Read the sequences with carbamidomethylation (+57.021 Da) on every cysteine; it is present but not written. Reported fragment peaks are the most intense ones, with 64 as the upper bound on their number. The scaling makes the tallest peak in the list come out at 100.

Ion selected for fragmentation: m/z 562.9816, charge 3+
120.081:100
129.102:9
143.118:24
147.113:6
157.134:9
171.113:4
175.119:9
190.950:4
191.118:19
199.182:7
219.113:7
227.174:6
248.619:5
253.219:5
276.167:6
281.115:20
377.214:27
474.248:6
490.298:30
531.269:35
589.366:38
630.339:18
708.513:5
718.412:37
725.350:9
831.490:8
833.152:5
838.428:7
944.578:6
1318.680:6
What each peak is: 175.12 y1 +R, 276.17 y2 +T, 377.21 y3 +T, 490.30 y4 +L, 589.37 y5 +V, 718.41 y6 +E, 831.49 y7 +I, 944.58 y8 +L, 171.11 b2 +GL, 725.35 b8-18, 838.43 b9-18, 143.12 a2, 199.18 internal LI-28, 227.17 internal LI
Rank 1: GLGTDEAVLIEVLTTR - near certain, 99%
Mods: none
Chemical formula: C73H127N19O26
Error: +1.8 ppm
Backbone bonds with an ion: 9 of 15
Organism: Nematostella vectensis
Measured neutral mass: 1685.923 Da
Order not fixed by the main ion series: G1-L2, G3-V8

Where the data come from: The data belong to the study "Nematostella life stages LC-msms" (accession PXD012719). Organism of origin: Nematostella vectensis. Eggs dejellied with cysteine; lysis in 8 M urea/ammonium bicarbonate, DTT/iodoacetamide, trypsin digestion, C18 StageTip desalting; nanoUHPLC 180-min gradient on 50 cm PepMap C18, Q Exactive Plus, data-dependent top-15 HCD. Protease for the digest: trypsin. The data were collected using HCD fragmentation.